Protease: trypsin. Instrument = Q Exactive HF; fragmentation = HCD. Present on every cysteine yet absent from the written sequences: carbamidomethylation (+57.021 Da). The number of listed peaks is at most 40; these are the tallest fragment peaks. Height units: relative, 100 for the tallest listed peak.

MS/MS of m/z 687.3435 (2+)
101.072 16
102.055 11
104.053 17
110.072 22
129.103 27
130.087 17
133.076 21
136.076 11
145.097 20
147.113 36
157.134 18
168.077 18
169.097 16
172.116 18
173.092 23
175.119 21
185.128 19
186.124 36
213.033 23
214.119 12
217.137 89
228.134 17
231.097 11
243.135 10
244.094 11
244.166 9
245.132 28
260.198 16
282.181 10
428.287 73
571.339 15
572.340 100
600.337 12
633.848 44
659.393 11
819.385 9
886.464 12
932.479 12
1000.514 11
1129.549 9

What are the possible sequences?
MLENGTQGDPALK
How sure: high, 99%

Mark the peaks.
a2+ (217.137), y4+ (428.287), y1+ (147.113), b2+ (245.132), y1-H2O+ (129.103), imm M (104.053), y1-NH3+ (130.087), imm Q (101.072), y2+ (260.198), y6+ (600.337), y9+ (886.464), imm E (102.055), y10+ (1000.514), internal-PAL (282.181), y11+ (1129.549)

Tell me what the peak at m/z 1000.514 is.
m/z: 1000.514 | Ion: y10+ | Description: the last 10 residues (NGTQGDPALK), charge 1+

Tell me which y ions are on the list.
y1, y2, y4, y6, y9, y10 and y11.

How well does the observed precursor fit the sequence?
theoretical_mz=687.3401; error=+4.9 ppm.

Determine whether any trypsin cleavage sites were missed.
The peptide contains none.